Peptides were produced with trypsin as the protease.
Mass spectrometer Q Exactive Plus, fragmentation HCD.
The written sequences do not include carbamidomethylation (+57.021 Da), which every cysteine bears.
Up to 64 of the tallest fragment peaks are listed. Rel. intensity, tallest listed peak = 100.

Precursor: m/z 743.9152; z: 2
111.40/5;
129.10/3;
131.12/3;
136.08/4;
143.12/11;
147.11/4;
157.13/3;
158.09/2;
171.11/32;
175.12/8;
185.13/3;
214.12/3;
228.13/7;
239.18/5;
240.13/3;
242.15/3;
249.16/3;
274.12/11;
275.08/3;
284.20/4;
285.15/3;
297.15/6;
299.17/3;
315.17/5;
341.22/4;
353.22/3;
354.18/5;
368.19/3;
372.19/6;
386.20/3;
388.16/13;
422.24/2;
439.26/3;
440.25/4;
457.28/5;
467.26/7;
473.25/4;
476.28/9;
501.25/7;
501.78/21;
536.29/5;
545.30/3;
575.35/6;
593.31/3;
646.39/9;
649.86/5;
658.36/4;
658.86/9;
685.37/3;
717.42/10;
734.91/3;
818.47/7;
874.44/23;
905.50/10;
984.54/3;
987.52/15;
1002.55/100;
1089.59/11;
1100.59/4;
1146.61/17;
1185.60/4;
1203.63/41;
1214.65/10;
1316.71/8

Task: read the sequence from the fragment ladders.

A neutral mass of 1485.816 Da follows from the precursor at m/z 743.9152 with charge 2+.

y-ion series, C-terminus onward, starting at 19.018 (water plus a proton):
y1 175.12: +156.10 = R
y ion 476.28: +301.16 = a gap (residues unknown)
y ion 575.35: +99.07 = V
y ion 646.39: +71.04 = A
y ion 717.42: +71.03 = A
y ion 818.47: +101.05 = T
y ion 905.50: +87.03 = S
y ion 1002.55: +97.05 = P
y ion 1089.59: +87.04 = S
y ion 1146.61: +57.02 = G
y ion 1203.63: +57.02 = G
y ion 1316.71: +113.08 = L/I
Between the last y ion and the whole peptide (MH+): 170.11 = a mass that would fit A + V, or G + L/I

Beginning at a proton (1.007), read the b ions from the N-terminus:
b2 171.11: +170.10 = a mass that would fit A + V, or G + L/I
b3 284.20: +113.09 = L/I
b4 341.22: +57.02 = G

The steps fix {170.10}LGGSPSTAAV{301.16}R, where a mass stands for residues that they leave open. Each L may be isoleucine.

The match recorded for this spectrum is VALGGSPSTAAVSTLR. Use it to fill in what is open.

170.10 Da is VA, whose residues add up to 170.106.
301.16 Da is STL, whose residues add up to 301.164.
Total: 1485.815 Da calculated, 1485.816 Da from the precursor.

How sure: 0.99
Identified fragments:
175.12: y1+ +R
476.28: y4+ +STL
575.35: y5+ +V
646.39: y6+ +A
717.42: y7+ +A
818.47: y8+ +T
905.50: y9+ +S
1002.55: y10+ +P
501.78: y10++
1089.59: y11+ +S
545.30: y11++
1146.61: y12+ +G
1203.63: y13+ +G
1316.71: y14+ +L
658.86: y14++
171.11: b2+ +VA
284.20: b3+ +L
341.22: b4+ +G
158.09: y1-NH3+
984.54: y10-H2O+
536.29: y11-H2O++
593.31: y13-H2O++
649.86: y14-H2O++
467.26: b6-H2O+
143.12: a2+
734.91: prec-H2O++
157.13: int(AL-CO)
185.13: int(AL)
228.13: int(LGG)
242.15: int(ALG)
299.17: int(ALGG)
315.17: int(LGGS)